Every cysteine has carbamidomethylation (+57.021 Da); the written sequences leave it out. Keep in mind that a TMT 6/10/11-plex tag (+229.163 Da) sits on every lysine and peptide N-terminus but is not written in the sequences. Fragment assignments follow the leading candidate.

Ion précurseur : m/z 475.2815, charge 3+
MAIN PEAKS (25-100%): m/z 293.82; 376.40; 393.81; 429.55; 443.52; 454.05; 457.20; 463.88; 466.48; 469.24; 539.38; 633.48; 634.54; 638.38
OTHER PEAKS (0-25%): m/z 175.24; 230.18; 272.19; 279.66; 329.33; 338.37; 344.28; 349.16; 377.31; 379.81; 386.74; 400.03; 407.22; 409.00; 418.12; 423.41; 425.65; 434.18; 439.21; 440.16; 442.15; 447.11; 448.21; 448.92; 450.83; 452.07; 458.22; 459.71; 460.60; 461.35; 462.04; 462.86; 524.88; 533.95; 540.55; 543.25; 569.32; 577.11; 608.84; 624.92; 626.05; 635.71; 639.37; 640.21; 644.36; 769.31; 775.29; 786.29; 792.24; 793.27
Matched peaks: b(3)^2+ 293.82, b(4)^2+ 329.33, y(1) 376.40, y(1) isotope 377.31, b(5)^2+ 393.81, b(6)^2+ 443.52, b(2) 457.20, b(2) isotope 458.22, prec-H2O^3+ 469.24, b(7)^2+ 524.88, y(2) 539.38, y(2) isotope 540.55, b(3)-NH3 569.32, y(3) 638.38, b(5) 786.29
Best hit: RAEAEVYK (99%)
Elemental formula: C58[13C]8H108N14[15N]2O18; Monoisotopic mass: 1422.8237 Da; Intensity explained: 36%; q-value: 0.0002; Source protein: A-kinase anchor protein 9 (AKAP9, Q99996); Position in protein: 3668-3675; Measured neutral mass: 1422.823 Da

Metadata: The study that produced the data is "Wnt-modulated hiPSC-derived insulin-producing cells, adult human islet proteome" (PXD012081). This one is from Homo sapiens. Digestion: trypsin. The mass spectrometer used was Orbitrap Fusion, with CID as the fragmentation method. Fragment tolerance: 0.5 m/z.